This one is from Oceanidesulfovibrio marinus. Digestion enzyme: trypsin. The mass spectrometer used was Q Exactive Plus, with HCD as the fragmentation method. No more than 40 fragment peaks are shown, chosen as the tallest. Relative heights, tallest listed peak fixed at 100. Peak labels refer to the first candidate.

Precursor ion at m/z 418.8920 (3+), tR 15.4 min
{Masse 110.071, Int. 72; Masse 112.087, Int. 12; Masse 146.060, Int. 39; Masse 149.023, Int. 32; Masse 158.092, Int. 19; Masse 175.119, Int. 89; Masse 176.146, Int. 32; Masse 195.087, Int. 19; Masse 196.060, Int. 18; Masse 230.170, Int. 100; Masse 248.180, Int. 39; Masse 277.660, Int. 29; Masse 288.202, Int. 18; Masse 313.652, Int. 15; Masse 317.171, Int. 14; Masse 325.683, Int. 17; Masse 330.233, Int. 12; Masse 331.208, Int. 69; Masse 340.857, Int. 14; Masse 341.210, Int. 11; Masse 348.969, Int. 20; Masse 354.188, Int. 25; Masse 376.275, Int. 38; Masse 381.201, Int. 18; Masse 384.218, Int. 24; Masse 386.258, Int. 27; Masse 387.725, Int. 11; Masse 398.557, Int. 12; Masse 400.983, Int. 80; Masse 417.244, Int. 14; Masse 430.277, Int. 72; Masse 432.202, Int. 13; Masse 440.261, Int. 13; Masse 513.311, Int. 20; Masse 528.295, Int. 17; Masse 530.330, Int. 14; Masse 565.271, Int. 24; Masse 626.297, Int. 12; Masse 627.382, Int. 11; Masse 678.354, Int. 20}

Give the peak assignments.
y(1) +R (175.119) | y(3) +GV (331.208) | y(4) +V (430.277) | b(5) (565.271) | b(6) +L (678.354) | y(1)-NH3 (158.092) | y(5)-CH4SO (513.311) | Imm-H (110.071) | Imm-R-NH3 (112.087)

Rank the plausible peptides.
- LGHEQLM(+15.99)VGVR	near certain

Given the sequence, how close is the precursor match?
That is an error of -0.7 ppm, since the calculated m/z is 418.8923.

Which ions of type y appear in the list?
y1, y3 and y4.

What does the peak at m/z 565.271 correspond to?
m/z 565.271 is b(5): the first 5 residues (LGHEQ), charge 1+.

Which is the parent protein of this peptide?
Short chain dehydrogenase (E8L03_02285, A0ABX6NDD9), residues 75 to 85; number of other genes with the same peptide: 1.